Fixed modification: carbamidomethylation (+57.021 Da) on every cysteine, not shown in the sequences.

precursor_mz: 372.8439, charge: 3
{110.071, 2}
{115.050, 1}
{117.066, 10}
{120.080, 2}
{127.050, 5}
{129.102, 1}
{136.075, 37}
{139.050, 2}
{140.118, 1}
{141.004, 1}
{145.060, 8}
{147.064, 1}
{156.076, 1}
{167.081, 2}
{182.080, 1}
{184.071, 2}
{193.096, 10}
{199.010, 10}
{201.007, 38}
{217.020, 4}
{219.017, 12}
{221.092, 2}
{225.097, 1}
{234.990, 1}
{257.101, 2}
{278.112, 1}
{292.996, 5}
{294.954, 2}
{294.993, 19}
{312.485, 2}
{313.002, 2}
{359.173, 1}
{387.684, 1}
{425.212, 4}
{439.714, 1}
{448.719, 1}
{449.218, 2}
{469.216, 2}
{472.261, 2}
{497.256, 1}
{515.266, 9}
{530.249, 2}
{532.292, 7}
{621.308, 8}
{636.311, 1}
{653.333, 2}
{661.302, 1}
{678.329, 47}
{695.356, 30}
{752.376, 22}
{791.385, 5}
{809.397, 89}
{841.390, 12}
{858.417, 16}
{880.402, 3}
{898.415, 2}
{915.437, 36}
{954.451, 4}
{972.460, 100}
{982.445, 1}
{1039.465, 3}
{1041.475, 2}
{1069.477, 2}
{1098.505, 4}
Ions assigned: {"182.080": "y1 +Y", "425.212": "y3 +SR", "695.356": "y6 +GGR", "858.417": "y7 +Y", "915.437": "y8 +G", "972.460": "y9 +G", "530.249": "y10^2 +S", "145.060": "b2 +GS", "621.308": "y5-NH3", "678.329": "y6-NH3", "841.390": "y7-NH3", "898.415": "y8-NH3", "449.218": "y8-H2O^2", "954.451": "y9-H2O", "1041.475": "y10-H2O", "127.050": "b2-H2O", "184.071": "b3-H2O", "117.066": "a2", "115.050": "internal GG", "193.096": "internal GY-CO", "221.092": "internal GY", "278.112": "internal GGY", "136.075": "imm(Y)"}
Hits:
1) GSGGYGGRSRY - 0.99
Modifications: none; Formula: C46H69N17O16; Precursor mass error: -0.8 ppm; Bonds covered: 7 of 10; Measured neutral mass: 1115.510 Da; Residues whose order the peaks leave open: G6-R8, S9-R10

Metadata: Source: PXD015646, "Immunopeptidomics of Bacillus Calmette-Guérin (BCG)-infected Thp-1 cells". Experimental condition: organism: Homo sapiens infected with Mycobacterium bovis BCG; strain: THP-1; material: macrophage-like cells (PMA-differentiated); treatment: infection with BCG-GFP; extract: HLA class I-bound peptides (W6/32 immunoprecipitation); fraction: pooled even HPLC fractions. Proteolytic digestion was not part of the sample preparation. The peptides were measured on Orbitrap Fusion Lumos.